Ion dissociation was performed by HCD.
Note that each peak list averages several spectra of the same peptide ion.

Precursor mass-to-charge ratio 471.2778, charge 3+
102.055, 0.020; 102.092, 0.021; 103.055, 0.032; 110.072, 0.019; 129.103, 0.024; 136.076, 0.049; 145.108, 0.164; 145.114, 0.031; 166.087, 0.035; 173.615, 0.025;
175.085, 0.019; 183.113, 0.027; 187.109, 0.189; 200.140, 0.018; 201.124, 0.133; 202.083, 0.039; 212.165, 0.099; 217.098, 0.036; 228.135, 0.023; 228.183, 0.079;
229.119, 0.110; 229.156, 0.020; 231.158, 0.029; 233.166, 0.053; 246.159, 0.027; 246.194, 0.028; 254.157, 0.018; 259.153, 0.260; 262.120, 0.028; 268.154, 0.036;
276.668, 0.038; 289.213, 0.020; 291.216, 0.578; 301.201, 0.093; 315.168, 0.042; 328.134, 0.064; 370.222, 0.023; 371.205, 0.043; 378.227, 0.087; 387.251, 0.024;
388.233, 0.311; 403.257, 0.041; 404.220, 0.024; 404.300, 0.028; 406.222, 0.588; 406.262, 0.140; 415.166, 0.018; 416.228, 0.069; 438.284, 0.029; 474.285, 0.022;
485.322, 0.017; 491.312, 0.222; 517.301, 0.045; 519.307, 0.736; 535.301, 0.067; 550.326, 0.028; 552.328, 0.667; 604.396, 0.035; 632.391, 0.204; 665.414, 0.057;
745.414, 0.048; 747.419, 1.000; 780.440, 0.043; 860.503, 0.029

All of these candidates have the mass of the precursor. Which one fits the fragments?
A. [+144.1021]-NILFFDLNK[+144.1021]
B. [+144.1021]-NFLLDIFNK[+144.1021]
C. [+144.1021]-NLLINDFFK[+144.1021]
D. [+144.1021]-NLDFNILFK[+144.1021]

B, sequence [+144.1021]-NFLLDIFNK[+144.1021].

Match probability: 0.99
Peak assignments:
- 145.108: tag ion
- 201.124: internal LD-CO
- 229.119: internal LD
- 231.158: a1
- 259.153: b1
- 262.120: internal FN
- 268.154: y3-NH3(2+)
- 276.668: y3(2+)
- 291.216: y1
- 378.227: a2
- 387.251: y2-H2O
- 388.233: y2-NH3
- 406.222: b2
- 491.312: a3
- 519.307: b3
- 535.301: y3-NH3
- 552.328: y3
- 604.396: a4
- 632.391: b4
- 665.414: y4
- 747.419: b5
- 780.440: y5
- 860.503: b6